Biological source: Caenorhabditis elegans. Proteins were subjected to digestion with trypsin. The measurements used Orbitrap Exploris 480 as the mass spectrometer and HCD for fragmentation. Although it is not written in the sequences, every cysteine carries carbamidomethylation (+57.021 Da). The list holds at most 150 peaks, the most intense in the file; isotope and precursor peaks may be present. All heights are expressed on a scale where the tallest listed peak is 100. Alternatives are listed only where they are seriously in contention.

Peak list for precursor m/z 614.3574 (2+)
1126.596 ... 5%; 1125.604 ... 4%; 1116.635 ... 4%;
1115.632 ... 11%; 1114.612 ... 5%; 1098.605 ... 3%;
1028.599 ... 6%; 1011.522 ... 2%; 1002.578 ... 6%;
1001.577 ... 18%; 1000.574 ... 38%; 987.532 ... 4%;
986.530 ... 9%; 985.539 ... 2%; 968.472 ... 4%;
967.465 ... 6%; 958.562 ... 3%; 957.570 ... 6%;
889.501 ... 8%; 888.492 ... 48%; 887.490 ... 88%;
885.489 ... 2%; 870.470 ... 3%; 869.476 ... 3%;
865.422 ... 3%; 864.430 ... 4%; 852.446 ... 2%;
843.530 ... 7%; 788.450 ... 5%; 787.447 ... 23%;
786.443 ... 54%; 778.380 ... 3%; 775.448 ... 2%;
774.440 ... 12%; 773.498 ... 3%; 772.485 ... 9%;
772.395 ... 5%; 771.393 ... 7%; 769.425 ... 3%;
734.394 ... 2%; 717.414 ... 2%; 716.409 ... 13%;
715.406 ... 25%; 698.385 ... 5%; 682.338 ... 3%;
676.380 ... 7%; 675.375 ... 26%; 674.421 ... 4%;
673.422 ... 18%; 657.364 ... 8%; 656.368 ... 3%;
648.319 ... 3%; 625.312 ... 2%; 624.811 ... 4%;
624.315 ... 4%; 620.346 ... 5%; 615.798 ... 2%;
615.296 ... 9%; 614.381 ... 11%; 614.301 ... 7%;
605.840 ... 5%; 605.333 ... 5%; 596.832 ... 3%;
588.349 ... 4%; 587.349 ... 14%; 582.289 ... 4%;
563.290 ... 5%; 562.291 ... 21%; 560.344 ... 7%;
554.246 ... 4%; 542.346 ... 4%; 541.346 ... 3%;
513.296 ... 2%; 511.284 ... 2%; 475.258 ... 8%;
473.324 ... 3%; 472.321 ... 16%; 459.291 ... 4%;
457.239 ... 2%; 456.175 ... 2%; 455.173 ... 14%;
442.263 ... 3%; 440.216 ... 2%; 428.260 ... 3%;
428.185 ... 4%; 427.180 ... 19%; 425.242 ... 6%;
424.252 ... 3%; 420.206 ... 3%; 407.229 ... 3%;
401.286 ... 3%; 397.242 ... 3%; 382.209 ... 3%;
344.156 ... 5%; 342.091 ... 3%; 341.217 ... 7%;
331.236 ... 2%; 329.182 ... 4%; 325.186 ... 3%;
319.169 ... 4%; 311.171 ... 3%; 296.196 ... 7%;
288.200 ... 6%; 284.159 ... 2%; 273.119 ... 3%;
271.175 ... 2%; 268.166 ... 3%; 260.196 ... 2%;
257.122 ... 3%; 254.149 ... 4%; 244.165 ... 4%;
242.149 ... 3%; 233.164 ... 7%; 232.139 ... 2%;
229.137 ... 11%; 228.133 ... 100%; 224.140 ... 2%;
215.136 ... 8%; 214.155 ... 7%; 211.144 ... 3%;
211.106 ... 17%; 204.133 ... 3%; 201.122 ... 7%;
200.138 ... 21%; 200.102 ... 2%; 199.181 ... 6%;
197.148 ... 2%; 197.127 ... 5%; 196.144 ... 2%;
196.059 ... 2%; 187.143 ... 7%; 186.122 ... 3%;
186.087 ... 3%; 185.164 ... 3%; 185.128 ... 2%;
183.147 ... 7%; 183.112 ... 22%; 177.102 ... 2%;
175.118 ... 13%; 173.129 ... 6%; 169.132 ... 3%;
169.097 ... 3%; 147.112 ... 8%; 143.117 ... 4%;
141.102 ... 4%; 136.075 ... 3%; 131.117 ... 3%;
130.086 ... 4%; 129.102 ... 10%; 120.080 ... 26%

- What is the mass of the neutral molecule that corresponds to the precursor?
  1226.700 Da, obtained as 2 × (m/z − 1.00728).

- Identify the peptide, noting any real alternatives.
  {"LNITAQDAILR": "99%"}

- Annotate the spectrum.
  y1 at 175.118, y2 at 288.200, y3 at 401.286, y4 at 472.321, y5 at 587.349, y6 at 715.406, y7 at 786.443, y8 at 887.490, y9 at 1000.574, y10 at 1114.612, b2 at 228.133, b3 at 341.217, b4 at 442.263, b5 at 513.296, y2-NH3 at 271.175, y6-NH3 at 698.385, y8-H2O at 869.476, y8-NH3 at 870.470, b2-NH3 at 211.106, b4-H2O at 424.252, b4-NH3 at 425.242, a2 at 200.138, int(AI) at 185.128, int(IT-CO) at 187.143, int(IT-H2O) at 197.127, int(AQ) at 200.102, int(IT) at 215.136, int(NIT-H2O) at 311.171, int(NIT) at 329.182, b2 isotope at 229.137, y4 isotope at 473.324, y5 isotope at 588.349, y6 isotope at 716.409, y6 2nd isotope at 717.414, y7 isotope at 787.447, y7 2nd isotope at 788.450, y8 isotope at 888.492, y8 2nd isotope at 889.501, y9 isotope at 1001.577, y9 2nd isotope at 1002.578

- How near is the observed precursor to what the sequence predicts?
  The mass error is +1.6 ppm, as the calculated m/z is 614.3564.

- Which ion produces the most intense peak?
  The ion observed at m/z 228.133 is b2. It represents the first 2 residues (LN), charge 1+.

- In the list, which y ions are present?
  y1, y2, y3, y4, y5, y6, y7, y8, y9 and y10.

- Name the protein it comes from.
  BRO1 domain-containing protein (ego-2, H8ESG1), residues 640 to 650.